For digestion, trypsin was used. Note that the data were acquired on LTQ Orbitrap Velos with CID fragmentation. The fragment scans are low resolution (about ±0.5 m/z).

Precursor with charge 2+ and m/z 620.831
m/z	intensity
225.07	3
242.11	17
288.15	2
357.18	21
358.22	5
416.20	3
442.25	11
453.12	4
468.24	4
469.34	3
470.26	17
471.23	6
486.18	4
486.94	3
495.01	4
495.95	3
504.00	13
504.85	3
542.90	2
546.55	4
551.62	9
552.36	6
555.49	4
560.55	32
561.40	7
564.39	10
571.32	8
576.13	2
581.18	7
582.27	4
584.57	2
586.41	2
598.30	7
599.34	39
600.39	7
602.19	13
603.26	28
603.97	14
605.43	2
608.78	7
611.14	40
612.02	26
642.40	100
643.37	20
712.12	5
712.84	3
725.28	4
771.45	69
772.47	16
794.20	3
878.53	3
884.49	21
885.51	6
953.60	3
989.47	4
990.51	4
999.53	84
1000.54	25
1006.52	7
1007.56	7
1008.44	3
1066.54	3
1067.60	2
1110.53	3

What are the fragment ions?
288.15 y(2); 416.20 y(3); 642.40 y(5); 771.45 y(6); 884.49 y(7); 999.53 y(8); 564.39 y(9)(2+); 242.11 b(2); 357.18 b(3); 470.26 b(4); 599.34 b(5); 953.60 b(8); 1066.54 b(9); 1110.53 y(9)-NH3; 225.07 b(2)-NH3; 442.25 a(4); 571.32 a(5); 358.22 b(3) M+1; 471.23 b(4) M+1; 600.39 b(5) M+1; 643.37 y(5) M+1; 772.47 y(6) M+1; 885.51 y(7) M+1; 1000.54 y(8) M+1; 1067.60 b(9) M+1

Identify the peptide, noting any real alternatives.
- LQDIEPEQIR, almost certain, 99%

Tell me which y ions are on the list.
y2, y3, y5, y6, y7, y8 and y9.

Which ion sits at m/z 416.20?
The peak at m/z 416.20 belongs to y(3), i.e. the last 3 residues (QIR), charge 1+.

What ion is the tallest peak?
The m/z 642.40 peak is y(5), meaning the last 5 residues (PEQIR), charge 1+.

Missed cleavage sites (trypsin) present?
None.